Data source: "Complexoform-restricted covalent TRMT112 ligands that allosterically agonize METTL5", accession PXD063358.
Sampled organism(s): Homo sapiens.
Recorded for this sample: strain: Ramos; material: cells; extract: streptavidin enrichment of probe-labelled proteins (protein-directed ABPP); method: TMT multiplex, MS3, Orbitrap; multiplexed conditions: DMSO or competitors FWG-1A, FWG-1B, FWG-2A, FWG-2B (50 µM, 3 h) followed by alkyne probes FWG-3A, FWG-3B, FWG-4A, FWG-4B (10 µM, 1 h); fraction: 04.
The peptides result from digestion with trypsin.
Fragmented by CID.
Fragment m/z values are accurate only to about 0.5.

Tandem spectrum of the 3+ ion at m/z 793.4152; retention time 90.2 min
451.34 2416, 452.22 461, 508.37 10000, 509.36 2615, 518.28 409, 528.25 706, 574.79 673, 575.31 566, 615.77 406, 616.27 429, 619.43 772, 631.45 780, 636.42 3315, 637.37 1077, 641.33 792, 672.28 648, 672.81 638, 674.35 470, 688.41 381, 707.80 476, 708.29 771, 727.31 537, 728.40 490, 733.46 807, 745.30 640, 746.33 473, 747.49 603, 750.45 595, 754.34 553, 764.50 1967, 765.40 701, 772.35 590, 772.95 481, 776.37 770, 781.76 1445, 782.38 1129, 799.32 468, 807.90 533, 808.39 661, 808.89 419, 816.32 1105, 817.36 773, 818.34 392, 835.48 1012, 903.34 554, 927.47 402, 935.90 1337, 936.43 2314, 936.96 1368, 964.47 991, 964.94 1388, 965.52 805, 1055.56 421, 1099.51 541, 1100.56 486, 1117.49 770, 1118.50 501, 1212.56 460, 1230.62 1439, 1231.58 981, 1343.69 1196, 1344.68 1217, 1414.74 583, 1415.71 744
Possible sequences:
1. EGTQEEAASTLLLAEAQQGK[+304.2071] (0.99)
Monoisotopic mass: 2377.2297 Da
Precursor mass error: -2.5 ppm
Matched intensity: 69%
Bond coverage: 13 of 19
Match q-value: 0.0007
Precursor neutral mass: 2377.224 Da
Labelled peaks:
  451.34 y(1) +K[+304.2071]
  508.37 y(2) +G
  636.42 y(3) +Q
  764.50 y(4) +Q
  835.48 y(5) +A
  518.28 y(7)^2 +AE
  631.45 y(9)^2 +LL
  781.76 y(12)^2 +STL
  674.35 b(6)
  745.30 b(7) +A
  816.32 b(8) +A
  903.34 b(9) +S
  1117.49 b(11) +TL
  1230.62 b(12) +L
  615.77 b(12)^2
  1343.69 b(13) +L
  1414.74 b(14) +A
  772.35 b(15)^2 +E
  807.90 b(16)^2 +A
  936.43 b(18)^2 +QQ
  964.94 b(19)^2 +G
  619.43 y(3)-NH3
  747.49 y(4)-NH3
  528.25 b(5)-NH3
  727.31 b(7)-H2O
  1099.51 b(11)-H2O
  1212.56 b(12)-H2O
  452.22 y(1) iso1
  509.36 y(2) iso1
  637.37 y(3) iso1
  765.40 y(4) iso1
  1118.50 b(11) iso1
  1231.58 b(12) iso1
  1344.68 b(13) iso1